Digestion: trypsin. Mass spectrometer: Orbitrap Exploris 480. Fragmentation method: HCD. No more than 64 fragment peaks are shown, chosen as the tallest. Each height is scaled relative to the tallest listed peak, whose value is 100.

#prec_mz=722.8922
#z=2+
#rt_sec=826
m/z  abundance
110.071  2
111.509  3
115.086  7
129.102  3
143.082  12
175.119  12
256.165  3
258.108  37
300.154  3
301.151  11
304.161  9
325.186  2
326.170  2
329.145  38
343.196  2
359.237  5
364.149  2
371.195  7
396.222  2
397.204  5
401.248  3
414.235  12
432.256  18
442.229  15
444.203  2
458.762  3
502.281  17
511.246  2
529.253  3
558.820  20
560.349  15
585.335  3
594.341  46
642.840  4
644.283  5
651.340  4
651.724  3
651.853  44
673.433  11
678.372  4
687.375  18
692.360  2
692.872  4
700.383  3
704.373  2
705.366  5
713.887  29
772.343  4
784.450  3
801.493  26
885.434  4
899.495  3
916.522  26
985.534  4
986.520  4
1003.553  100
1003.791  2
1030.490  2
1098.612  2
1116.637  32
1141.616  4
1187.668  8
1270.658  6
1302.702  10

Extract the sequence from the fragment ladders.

Charge 2+ and m/z 722.8922 put the neutral mass of the precursor at 1443.770 Da.

From the C-terminus, the y series, with water plus one proton (19.018) as its origin:
y1 175.119: +156.101 = R
y2 304.161: +129.042 = E
y3 432.256: +128.095 = K
y4 560.349: +128.093 = K
y5 673.433: +113.084 = L/I
y6 801.493: +128.060 = Q
y7 916.522: +115.029 = D
y8 1003.553: +87.031 = S
y9 1116.637: +113.084 = L/I
y10 1187.668: +71.031 = A
y11 1302.702: +115.034 = D
Going from the last y ion to the whole peptide (MH+): 142.08 = a mass that would fit A + A

b ladder as read from the N-terminus, with a proton (1.007) as the base:
b2 143.082: +142.075 = a mass that would fit A + A
b3 258.108: +115.026 = D
b4 329.145: +71.037 = A
b5 442.229: +113.084 = L/I
b6 529.253: +87.024 = S
b7 644.283: +115.030 = D
b8 772.343: +128.060 = Q
b9 885.434: +113.091 = L/I
b11 1141.616: +256.182 = a mass that would fit K + K
b12 1270.658: +129.042 = E
Mass difference, last b ion to MH+ minus H2O: 156.11 = R

Putting the steps together: [gap 142.075]DALSDQLKKER. This is not a full sequence. I and L are not distinguished.

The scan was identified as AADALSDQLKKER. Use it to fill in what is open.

- AA: calculated 142.074, observed 142.075
Calculated mass 1443.768 Da; observed 1443.770 Da.

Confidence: 0.99
Identified fragments: 1003.553 -> y_8; 594.341 -> y_10++; 651.853 -> y_11++; 329.145 -> b_4; 258.108 -> b_3; 1116.637 -> y_9; 713.887 -> prec-H2O++; 801.493 -> y_6; 916.522 -> y_7; 558.820 -> y_9++; 432.256 -> y_3; 687.375 -> y_12++; 502.281 -> y_8++; 442.229 -> b_5; 560.349 -> y_4; 175.119 -> y_1; 414.235 -> a_5; 143.082 -> b_2; 673.433 -> y_5; 301.151 -> a_4; 1302.702 -> y_11; 304.161 -> y_2; 1187.668 -> y_10; 371.195 -> int. ADAL; 115.086 -> a_2; 1270.658 -> b_12; 644.283 -> b_7; 642.840 -> y_11-H2O++; 772.343 -> b_8; 985.534 -> y_8-H2O; 1141.616 -> b_11; 885.434 -> b_9; 678.372 -> y_12-H2O++; 986.520 -> y_8-NH3; 529.253 -> b_6; 458.762 -> y_7++; 401.248 -> y_6++; 300.154 -> int. DAL; 585.335 -> y_10-H2O++; 899.495 -> y_7-NH3; 511.246 -> b_6-H2O; 1098.612 -> y_9-H2O